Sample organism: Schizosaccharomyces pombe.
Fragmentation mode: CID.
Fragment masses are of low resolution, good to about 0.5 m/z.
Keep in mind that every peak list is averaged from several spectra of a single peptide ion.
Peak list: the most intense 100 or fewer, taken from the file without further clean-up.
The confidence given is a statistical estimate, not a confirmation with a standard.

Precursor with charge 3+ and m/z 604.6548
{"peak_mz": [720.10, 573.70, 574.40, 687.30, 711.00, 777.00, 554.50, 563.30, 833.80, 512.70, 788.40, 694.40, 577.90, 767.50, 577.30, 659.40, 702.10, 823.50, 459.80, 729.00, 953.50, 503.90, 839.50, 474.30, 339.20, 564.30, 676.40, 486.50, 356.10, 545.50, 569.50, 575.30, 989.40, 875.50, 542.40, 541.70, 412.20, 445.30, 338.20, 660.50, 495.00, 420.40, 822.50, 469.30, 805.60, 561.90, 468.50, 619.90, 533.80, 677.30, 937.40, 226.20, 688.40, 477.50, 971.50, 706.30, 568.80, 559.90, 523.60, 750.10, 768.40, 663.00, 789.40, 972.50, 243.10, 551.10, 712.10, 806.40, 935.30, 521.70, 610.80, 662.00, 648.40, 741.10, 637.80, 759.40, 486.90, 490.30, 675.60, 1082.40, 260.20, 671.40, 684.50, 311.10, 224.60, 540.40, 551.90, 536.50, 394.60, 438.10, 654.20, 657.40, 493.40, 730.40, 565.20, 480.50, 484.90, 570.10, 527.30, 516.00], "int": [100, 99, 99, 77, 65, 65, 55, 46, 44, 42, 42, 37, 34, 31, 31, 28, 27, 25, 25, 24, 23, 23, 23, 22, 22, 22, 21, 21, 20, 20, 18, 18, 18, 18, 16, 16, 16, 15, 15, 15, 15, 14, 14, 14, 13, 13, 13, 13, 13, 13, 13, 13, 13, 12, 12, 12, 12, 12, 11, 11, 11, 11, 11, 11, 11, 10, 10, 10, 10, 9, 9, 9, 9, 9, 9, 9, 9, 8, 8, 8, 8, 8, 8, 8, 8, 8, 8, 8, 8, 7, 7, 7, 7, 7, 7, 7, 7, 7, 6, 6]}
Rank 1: QNLPQLENSTIENALK
Certainty: 99%
Alternative assignments: n/a
PTMs: none
Bonds covered: 11 of 15
Protein's organism: Schizosaccharomyces pombe
Residues whose order the peaks leave open: Q1-N2, P4-L6, N13-A14
Peak assignments: y5 = 574.40; y6 = 687.30; b14^2+ = 777.00; b10-H2O^2+ = 554.50; b10^2+ = 563.30; b15^2+ = 833.80; b9^2+ = 512.70; y7 = 788.40; b6 = 694.40; b7 = 823.50; y13^2+ = 729.00; b3-NH3 = 339.20; b6-H2O = 676.40; b3 = 356.10; y5 M+1 = 575.30; y9 = 989.40; y8 = 875.50; y4 = 445.30; b3-H2O = 338.20; b8^2+ = 469.30; b11^2+ = 619.90; b8 = 937.40; y6 M+1 = 688.40; y10^2+ = 559.90; y7 M+1 = 789.40; b2 = 243.10; y2 = 260.20; y12-H2O^2+ = 671.40; b12^2+ = 684.50